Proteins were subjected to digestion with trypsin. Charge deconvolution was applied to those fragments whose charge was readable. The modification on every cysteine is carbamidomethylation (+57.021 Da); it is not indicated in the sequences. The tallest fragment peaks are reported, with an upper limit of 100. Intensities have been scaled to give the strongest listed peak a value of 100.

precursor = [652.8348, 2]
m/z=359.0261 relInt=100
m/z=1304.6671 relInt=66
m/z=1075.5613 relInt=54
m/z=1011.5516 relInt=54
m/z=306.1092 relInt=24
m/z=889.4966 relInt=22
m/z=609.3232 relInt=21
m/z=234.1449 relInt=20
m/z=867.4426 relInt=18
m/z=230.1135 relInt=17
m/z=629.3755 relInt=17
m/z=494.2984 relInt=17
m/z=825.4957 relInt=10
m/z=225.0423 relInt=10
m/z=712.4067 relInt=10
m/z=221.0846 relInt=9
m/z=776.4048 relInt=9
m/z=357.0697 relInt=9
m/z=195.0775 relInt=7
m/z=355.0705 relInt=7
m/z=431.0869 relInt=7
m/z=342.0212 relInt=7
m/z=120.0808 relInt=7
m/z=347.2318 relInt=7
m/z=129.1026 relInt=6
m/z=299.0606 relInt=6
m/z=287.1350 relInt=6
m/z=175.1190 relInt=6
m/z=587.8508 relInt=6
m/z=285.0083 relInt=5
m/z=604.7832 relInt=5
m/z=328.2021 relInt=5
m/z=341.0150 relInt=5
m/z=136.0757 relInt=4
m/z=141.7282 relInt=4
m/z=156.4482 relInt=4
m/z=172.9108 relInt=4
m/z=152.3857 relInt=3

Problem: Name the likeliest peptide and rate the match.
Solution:
  TQGEIM(ox)INNIR | 99%

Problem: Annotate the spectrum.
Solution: y1 = 175.1190, b2 = 230.1135, b3 = 287.1350, y5 = 629.3755, y6-CH4SO = 712.4067, y6 = 776.4048, y7-CH4SO = 825.4957, y7 = 889.4966, y9-CH4SO = 1011.5516, y9 = 1075.5613, precursor = 1304.6671

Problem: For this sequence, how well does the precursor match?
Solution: That is an error of -0.3 ppm, since the calculated m/z is 652.8350.

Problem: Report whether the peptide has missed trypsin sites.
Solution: No site was missed.